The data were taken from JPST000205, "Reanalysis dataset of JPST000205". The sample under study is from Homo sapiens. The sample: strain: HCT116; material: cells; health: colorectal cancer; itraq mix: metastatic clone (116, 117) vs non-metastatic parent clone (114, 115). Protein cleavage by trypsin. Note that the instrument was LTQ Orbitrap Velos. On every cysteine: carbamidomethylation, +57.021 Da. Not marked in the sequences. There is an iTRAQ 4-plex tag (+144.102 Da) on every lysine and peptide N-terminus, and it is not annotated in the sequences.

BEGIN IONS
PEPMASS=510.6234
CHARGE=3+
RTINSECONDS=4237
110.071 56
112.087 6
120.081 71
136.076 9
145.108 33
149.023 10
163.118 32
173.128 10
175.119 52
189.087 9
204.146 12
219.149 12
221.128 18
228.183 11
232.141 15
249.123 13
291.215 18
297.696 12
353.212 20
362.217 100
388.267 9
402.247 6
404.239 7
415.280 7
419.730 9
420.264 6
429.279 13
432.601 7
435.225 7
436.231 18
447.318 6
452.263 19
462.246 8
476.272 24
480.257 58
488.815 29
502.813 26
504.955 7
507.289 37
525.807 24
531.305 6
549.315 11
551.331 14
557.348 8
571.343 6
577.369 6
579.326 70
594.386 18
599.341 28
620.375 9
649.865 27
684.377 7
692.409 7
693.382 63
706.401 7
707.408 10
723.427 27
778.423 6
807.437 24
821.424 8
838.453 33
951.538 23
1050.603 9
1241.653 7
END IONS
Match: STFVLDEFKR (99%)
Monoisotopic mass: 1528.8493 Da | Error: -0.6 ppm | Intensity explained: 63% | Bond coverage: 9 of 9 | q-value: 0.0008 | From protein: Elongation factor 1-gamma (EEF1G, P26641) | Position in protein: 286-295 | Precursor neutral mass: 1528.848 Da | Order not fixed by the main ion series: none
Annotated peaks:
112.087  imm. R-NH3
120.081  imm. F
145.108  tag ion
175.119  y1
204.146  a1
221.128  internal TF-CO
232.141  b1
249.123  internal TF
297.696  y3 2+
353.212  y4-H2O 2+
362.217  y4 2+
419.730  y5 2+
447.318  y2
452.263  a3
462.246  b3-H2O
476.272  y6 2+
480.257  b3
525.807  y7 2+
531.305  internal EFK-H2O
549.315  internal EFK
551.331  a4
579.326  b4
594.386  y3
599.341  y8 2+
649.865  y9 2+
692.409  b5
706.401  y4-NH3
723.427  y4
807.437  b6
821.424  y5-NH3
838.453  y5
951.538  y6
1050.603  y7